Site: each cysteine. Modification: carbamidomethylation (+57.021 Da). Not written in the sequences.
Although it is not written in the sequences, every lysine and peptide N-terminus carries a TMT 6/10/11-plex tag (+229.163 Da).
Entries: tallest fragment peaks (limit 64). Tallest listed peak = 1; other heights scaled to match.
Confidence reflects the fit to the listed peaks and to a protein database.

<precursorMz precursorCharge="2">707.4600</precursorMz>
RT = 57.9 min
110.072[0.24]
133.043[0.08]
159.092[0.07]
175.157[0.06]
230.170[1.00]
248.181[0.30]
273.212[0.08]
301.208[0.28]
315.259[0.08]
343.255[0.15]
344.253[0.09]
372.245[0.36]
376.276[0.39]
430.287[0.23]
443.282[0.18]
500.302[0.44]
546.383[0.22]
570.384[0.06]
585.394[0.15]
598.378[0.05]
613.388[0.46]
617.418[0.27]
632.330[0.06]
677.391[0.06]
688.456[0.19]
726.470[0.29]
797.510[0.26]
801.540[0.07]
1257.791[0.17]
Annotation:
230.170 → intact tag
273.212 → a1
301.208 → b1
344.253 → a2
372.245 → b2
376.276 → y1
443.282 → b3
500.302 → b4
546.383 → y3
585.394 → a5
613.388 → b5
617.418 → y4
688.456 → y5
726.470 → b6
797.510 → b7
801.540 → y6
Top hit: AAAGLLAAGLK, firm, 99%
Theoretical neutral mass: 1412.9121 Da
Matched intensity: 75%
Backbone bonds with an ion: 9 of 10
Protein: Medium-chain acyl-CoA ligase ACSF2, mitochondrial (acsf2, Q0P4F7)
Location: 106-116
Organism: Danio rerio
Observed mass: 1412.905 Da
Order not shown by the fragments: G9-L10

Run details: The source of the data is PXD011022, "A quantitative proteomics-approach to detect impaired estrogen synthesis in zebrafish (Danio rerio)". Organism(s): Danio rerio. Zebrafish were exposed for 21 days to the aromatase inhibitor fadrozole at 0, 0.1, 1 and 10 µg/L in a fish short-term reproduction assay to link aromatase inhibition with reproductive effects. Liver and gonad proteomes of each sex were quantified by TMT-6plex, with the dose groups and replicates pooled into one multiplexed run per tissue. The sample: material: liver; time: 21 days exposure. Digested with trypsin. Tandem mass spectra were obtained on Q Exactive.